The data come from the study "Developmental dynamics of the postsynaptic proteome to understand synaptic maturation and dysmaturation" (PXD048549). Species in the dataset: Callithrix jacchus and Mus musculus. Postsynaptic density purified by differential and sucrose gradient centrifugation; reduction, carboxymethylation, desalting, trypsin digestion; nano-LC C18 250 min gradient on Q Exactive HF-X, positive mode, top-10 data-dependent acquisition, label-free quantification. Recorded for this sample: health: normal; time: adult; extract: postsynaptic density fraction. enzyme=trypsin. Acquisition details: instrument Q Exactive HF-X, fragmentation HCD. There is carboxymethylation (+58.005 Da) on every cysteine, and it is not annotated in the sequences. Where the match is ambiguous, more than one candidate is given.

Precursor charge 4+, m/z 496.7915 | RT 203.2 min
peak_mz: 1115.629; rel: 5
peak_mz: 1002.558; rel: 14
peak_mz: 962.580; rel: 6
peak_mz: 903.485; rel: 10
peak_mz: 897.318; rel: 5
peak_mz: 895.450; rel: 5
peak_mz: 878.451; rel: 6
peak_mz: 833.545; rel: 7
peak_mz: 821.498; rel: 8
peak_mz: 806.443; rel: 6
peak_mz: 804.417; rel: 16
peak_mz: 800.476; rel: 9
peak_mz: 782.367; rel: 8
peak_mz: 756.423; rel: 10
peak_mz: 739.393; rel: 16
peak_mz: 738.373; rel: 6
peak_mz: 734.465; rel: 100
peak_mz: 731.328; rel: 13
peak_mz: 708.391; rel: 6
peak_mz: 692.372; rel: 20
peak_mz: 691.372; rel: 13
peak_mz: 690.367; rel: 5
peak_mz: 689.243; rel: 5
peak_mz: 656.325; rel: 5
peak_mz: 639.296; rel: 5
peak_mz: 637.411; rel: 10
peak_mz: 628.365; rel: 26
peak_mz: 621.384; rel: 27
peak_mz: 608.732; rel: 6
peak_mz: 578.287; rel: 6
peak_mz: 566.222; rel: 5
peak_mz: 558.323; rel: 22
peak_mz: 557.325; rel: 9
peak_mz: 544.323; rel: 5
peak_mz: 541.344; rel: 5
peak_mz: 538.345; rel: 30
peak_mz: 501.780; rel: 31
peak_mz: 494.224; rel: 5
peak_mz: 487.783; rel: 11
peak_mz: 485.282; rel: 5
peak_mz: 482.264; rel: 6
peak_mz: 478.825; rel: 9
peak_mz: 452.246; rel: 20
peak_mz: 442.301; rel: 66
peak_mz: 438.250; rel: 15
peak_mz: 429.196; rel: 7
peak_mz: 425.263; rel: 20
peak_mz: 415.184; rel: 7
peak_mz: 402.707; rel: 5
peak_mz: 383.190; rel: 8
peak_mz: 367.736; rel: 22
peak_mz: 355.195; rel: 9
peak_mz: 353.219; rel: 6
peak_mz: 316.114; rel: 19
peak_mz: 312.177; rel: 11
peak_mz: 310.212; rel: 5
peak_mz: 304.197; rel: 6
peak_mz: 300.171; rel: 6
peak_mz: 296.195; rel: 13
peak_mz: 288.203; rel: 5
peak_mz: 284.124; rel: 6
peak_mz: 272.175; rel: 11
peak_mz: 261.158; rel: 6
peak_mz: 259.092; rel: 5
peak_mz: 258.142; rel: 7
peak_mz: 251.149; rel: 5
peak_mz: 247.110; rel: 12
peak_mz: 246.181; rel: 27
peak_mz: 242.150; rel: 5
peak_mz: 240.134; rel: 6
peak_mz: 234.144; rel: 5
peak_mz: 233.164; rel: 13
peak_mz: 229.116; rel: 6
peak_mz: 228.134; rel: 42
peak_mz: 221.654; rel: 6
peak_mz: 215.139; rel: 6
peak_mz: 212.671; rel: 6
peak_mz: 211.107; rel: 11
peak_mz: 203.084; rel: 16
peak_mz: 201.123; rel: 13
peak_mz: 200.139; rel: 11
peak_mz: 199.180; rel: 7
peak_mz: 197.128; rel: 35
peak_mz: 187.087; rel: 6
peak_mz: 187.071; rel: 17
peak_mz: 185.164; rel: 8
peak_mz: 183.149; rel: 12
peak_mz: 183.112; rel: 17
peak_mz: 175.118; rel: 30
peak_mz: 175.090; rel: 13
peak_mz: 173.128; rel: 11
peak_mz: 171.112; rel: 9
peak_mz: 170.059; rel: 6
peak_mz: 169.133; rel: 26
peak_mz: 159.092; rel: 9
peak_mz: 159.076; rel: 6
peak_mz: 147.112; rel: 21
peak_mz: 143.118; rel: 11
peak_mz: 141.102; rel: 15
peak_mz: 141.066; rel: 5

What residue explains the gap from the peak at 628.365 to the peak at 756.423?
The gap comes to 128.058. The residue that fits is glutamine (Q), residue mass 128.059.

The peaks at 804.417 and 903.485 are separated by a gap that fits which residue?
A difference of 99.068 is observed; it matches valine (V), residue mass 99.068.

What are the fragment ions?
y1 +K: 147.11
y2 +V: 246.18
y3++ +V: 173.13
y4 +P: 442.30
y4++: 221.65
y5 +D: 557.33
y6 +A: 628.37
y7 +Q: 756.42
b2 +MA: 203.08
b7: 804.42
b7++: 402.71
b8 +V: 903.49
b8++: 452.25
b9 +V: 1002.56
b9++: 501.78
b10 +L: 1115.63
b10++: 558.32
y7-NH3: 739.39
a2: 175.09
int ADP: 284.12
int PVV: 296.20
int ADPV: 383.19

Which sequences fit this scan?
MALTLHHVVLLQADPVVK (confidence 99%)
Probable co-eluting peptide: LNLGEEVPVIIHR (3+, m/z 496.96): y1 175.12, b2 228.13, y2 312.18, y3 425.26, y4 538.35, y5 637.41, b6 656.33, y6 734.47, y8 962.58